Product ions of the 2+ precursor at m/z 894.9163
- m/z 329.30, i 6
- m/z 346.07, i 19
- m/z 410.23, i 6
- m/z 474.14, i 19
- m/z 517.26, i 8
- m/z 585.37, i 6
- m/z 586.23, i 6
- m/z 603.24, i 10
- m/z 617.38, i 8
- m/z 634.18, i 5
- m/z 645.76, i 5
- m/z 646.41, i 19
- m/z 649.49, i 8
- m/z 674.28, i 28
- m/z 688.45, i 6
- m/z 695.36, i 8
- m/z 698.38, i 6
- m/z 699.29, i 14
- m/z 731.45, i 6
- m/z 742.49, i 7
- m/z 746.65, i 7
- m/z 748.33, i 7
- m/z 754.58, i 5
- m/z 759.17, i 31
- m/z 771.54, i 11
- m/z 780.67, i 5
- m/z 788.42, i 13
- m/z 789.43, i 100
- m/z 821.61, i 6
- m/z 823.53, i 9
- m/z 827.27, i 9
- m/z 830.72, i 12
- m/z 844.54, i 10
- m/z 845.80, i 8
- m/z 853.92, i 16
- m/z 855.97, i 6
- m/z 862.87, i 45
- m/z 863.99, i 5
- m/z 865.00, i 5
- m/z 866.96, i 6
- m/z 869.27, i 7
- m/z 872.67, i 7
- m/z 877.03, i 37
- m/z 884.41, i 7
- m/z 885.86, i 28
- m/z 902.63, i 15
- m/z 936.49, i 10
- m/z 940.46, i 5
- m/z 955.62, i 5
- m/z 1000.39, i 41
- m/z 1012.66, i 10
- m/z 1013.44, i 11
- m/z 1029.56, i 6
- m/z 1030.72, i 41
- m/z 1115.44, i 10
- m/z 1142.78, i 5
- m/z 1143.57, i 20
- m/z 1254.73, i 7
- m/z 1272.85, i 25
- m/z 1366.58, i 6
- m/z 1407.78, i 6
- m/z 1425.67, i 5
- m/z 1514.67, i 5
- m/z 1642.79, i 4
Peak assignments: no ion series assigned
Best match: unidentified
Measured neutral mass: 1787.818 Da

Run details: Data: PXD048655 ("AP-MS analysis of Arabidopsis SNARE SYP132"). The sample material stems from Arabidopsis thaliana. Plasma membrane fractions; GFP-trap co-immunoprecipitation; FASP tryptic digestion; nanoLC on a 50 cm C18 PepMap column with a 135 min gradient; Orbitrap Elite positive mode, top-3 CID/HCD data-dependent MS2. Recorded for this sample: material: plasma membrane fraction, GFP-trap co-immunoprecipitate. Proteins were proteolysed with trypsin. Acquisition: CID on LTQ Orbitrap Elite. Fragments were measured at unit resolution, so match them within 0.5 m/z.